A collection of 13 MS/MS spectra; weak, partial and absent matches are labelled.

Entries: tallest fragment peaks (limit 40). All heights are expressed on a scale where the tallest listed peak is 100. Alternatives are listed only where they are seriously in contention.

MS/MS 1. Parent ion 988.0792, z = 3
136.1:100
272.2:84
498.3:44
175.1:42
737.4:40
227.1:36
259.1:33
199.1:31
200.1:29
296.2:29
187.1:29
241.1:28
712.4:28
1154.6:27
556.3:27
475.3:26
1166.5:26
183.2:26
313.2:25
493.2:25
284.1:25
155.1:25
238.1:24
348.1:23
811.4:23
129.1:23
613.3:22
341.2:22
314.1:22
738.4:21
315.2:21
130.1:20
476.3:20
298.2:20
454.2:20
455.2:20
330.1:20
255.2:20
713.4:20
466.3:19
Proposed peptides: no confident match

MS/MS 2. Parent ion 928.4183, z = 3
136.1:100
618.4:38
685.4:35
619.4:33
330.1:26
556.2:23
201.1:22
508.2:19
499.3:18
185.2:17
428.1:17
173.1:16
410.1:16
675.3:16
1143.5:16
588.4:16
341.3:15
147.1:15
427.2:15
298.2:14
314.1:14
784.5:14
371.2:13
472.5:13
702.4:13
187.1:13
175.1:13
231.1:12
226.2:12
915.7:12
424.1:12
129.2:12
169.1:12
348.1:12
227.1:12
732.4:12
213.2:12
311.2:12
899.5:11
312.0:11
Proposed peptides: none found

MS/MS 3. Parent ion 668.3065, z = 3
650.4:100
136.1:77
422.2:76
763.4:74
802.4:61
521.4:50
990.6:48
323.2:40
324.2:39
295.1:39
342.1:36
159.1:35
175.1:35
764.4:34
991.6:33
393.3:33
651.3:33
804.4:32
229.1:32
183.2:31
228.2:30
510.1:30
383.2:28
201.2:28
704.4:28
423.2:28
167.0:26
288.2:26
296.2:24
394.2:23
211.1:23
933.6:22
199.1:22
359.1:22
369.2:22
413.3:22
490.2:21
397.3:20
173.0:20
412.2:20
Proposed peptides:
* AAT[+79.9663]PS[+79.9663]PSGAIGGLLEQFAR | medium, 80%
* AAT[+79.9663]PSPS[+79.9663]GAIGGLLEQFAR | very low, 10%
* AATPS[+79.9663]PS[+79.9663]GAIGGLLEQFAR | very low, 5%
The peaks do not settle the modification site.
Peak assignments for the first candidate: 175.1 (y1+), 211.1 (b4++), 228.2 (y2-H2O+), 323.2 (b4-H3PO4+), 393.3 (y3+), 490.2 (b5-H3PO4+), 521.4 (y4+), 650.4 (y5+), 651.3 (y5+ 13C), 763.4 (y6+), 764.4 (y6+ 13C), 933.6 (y8+), 990.6 (y9+), 991.6 (y9+ 13C)

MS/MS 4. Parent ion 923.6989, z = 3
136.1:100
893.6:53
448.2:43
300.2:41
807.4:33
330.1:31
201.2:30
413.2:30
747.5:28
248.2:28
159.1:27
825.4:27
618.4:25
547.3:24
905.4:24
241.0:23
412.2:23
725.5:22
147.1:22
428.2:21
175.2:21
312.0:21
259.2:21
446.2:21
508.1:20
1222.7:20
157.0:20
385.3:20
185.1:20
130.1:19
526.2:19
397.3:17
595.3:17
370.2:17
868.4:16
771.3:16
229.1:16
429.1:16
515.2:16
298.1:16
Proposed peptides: none found

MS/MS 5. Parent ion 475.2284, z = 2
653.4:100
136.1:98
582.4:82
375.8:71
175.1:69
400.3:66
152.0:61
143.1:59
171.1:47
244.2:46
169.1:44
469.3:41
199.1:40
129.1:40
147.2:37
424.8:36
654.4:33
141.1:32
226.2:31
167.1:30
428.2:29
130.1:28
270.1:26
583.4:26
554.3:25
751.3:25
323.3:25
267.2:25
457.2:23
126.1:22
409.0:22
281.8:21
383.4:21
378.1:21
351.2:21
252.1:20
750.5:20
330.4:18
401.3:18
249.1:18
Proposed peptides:
* TPKPS[+79.9663]PSR | medium, 80%
* TPKPSPS[+79.9663]R | very low, 10%
The peaks do not settle the modification site.
Peak assignments for the first candidate: 171.1 (a2+), 175.1 (y1+), 199.1 (b2+), 424.8 (y7++), 428.2 (y4-H3PO4+), 653.4 (y6-H3PO4+), 654.4 (y6-H3PO4+ 13C), 750.5 (y7-H3PO4+), 751.3 (y6+)

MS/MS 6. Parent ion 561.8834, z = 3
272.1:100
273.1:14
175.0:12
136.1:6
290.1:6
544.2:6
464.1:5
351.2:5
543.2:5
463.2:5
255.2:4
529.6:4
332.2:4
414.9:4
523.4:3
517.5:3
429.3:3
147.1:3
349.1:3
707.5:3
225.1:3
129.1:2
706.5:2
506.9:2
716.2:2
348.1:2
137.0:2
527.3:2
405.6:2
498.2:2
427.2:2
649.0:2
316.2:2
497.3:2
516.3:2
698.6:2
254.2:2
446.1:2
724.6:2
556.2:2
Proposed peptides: not identified

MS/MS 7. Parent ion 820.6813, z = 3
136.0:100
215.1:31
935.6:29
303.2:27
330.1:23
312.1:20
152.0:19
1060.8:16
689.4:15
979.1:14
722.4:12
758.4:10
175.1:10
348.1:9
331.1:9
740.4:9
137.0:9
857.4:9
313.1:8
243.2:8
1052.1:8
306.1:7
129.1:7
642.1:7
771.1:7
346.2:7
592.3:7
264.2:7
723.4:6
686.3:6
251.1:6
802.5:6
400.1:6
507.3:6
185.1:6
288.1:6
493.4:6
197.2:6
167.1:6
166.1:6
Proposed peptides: none found

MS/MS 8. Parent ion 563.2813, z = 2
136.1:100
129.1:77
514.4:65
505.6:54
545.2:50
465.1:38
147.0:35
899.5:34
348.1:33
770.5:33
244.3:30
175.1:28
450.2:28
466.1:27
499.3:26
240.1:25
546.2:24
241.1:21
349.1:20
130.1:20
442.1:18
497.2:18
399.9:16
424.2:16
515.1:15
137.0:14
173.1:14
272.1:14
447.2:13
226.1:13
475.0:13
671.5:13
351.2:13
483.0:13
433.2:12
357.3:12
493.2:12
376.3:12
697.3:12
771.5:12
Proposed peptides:
* KEVTKES[+79.9663]PK | medium, 65%
* KEVT[+79.9663]KESPK | very low, 35%
The peaks do not settle the modification site.
Peak assignments for the first candidate: 129.1 (y1-H2O+), 147.0 (y1+), 226.1 (y2-H2O+), 240.1 (b2-H2O+), 244.3 (y2+), 357.3 (b3+), 442.1 (y4-H3PO4+ or b7++), 450.2 (y8-H3PO4++), 499.3 (y8++), 514.4 (precursor-H3PO4++), 671.5 (y6-H3PO4+), 697.3 (b6-H2O+), 770.5 (y7-H3PO4+), 771.5 (y7-H3PO4+ 13C), 899.5 (y8-H3PO4+)

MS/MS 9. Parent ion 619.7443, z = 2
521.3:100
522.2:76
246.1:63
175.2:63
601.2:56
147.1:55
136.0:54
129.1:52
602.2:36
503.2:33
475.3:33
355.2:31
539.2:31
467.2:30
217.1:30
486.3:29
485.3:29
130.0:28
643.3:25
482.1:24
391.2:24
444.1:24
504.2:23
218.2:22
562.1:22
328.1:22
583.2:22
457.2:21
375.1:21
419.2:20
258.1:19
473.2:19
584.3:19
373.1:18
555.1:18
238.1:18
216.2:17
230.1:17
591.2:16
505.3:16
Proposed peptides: unknown

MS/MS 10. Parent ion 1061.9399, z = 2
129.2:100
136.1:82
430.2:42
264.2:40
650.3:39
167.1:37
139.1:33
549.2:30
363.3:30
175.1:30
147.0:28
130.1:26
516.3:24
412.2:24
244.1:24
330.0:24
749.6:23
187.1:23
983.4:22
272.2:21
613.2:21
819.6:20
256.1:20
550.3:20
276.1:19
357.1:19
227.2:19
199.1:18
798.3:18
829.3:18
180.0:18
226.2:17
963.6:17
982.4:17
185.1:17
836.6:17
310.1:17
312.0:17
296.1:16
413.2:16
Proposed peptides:
* [+42.0106]-GFKS[+79.9663]PPC[+57.0215]EDFSVTGESEK | high, 98%
Peak assignments: 129.2 (y1-H2O+), 147.0 (y1+), 276.1 (y2+), 357.1 (b3-H2O+), 363.3 (y3+), 549.2 (y5+), 650.3 (y6+), 798.3 (b7-H3PO4+), 963.6 (y17-H3PO4++), 983.4 (y9+)

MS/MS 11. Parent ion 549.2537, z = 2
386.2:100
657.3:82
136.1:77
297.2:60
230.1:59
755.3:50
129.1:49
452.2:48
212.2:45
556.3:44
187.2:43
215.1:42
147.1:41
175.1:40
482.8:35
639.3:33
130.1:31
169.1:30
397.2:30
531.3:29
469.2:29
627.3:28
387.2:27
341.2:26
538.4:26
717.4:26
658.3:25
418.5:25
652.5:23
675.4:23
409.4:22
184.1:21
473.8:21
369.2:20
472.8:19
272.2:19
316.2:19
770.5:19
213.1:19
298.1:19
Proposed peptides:
* AGTITST[+79.9663]PNR | fairly high, 90%
* AGTITS[+79.9663]TPNR | very low, 5%
The peaks do not settle the modification site.
Peak assignments for the first candidate: 129.1 (b2+), 175.1 (y1+), 212.2 (b3-H2O+), 230.1 (b3+), 272.2 (y2-NH3+), 369.2 (y3-NH3+ or y6-H2O++), 386.2 (y3+), 387.2 (y3+ 13C), 469.2 (y4-H3PO4+), 531.3 (b6+), 556.3 (y5-H3PO4+), 657.3 (y6-H3PO4+), 658.3 (y6-H3PO4+ 13C), 755.3 (y6+), 770.5 (y7-H3PO4+)

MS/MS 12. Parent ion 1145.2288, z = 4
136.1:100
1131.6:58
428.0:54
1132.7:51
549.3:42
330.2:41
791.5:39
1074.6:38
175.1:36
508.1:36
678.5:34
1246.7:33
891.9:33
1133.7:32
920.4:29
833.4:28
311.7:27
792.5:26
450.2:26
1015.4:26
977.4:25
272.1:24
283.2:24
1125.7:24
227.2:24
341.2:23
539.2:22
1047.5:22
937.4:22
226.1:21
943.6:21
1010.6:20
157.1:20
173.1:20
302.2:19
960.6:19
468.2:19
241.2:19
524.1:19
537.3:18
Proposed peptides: unidentified

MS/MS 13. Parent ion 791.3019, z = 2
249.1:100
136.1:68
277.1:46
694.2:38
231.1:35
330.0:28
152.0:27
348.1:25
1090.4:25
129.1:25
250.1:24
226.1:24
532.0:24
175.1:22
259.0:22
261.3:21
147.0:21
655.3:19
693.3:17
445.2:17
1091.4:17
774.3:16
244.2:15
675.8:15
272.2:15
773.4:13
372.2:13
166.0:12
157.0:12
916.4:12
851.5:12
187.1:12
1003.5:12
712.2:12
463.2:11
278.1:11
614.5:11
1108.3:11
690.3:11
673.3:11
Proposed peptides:
* EFVSSDESS[+79.9663]SGENK | low, 40%
* EFVSSDES[+79.9663]SSGENK | very low, 25%
* EFVSS[+79.9663]DESSSGENK | very low, 10%
* EFVSSDESSS[+79.9663]GENK | very low, 10%
The peaks do not settle the modification site.
Peak assignments for the first candidate: 129.1 (y1-H2O+), 147.0 (y1+), 249.1 (a2+), 259.0 (b2-H2O+), 261.3 (y2+), 277.1 (b2+), 348.1 (a3+), 372.2 (y3-H2O+), 445.2 (b4-H2O+), 463.2 (b4+), 690.3 (y7-H3PO4+), 1108.3 (y11-H3PO4+)

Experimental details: The specimen is from Mus musculus. What were the spectra measured on? Orbitrap Fusion Lumos. Fragment m/z values are accurate only to about 0.5.